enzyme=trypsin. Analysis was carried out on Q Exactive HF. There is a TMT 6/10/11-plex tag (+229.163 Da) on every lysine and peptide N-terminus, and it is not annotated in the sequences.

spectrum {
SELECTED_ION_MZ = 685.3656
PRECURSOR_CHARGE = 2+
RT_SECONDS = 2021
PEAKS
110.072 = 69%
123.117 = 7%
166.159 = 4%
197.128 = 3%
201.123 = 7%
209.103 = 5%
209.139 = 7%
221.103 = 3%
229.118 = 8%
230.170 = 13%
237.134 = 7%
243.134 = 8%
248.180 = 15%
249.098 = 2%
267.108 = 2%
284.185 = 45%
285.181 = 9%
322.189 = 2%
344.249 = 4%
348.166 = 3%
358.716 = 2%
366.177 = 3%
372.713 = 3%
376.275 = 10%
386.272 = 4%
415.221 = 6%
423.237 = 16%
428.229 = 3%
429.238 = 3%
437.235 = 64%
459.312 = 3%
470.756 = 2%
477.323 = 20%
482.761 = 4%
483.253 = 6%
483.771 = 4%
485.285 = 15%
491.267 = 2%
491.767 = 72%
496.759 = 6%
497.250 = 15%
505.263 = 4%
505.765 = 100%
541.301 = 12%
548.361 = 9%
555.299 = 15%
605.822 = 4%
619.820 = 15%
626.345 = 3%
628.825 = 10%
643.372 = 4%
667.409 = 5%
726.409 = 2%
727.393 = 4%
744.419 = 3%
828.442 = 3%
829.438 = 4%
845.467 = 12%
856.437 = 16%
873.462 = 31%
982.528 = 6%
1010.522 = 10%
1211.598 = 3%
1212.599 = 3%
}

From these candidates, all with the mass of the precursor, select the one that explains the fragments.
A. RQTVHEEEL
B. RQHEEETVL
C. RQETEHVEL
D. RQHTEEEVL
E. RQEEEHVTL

Select C (RQETEHVEL).

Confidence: almost certain, 99%
Identified fragments:
b6^2+	505.765
Imm-H	110.072
b5^2+	437.235
b5	873.462
b5-17	856.437
b8^2+	619.820
b7^2+	555.299
b6-17^2+	497.250
intact tag	230.170
a5	845.467
b6	1010.522
y2-18	243.134
internal-VE	229.118
internal-HV-28	209.139
internal-HV	237.134
internal-VE-28	201.123
b6-18^2+	496.759
a6	982.528
b3	643.372
b1	386.272
b4-17	727.393
b4^2+	372.713
b3-17	626.345
internal-EHV-18	348.166
b5-18^2+	428.229
internal-EHV	366.177
b4	744.419
internal-EH	267.108
b4-18	726.409
internal-EH-18	249.098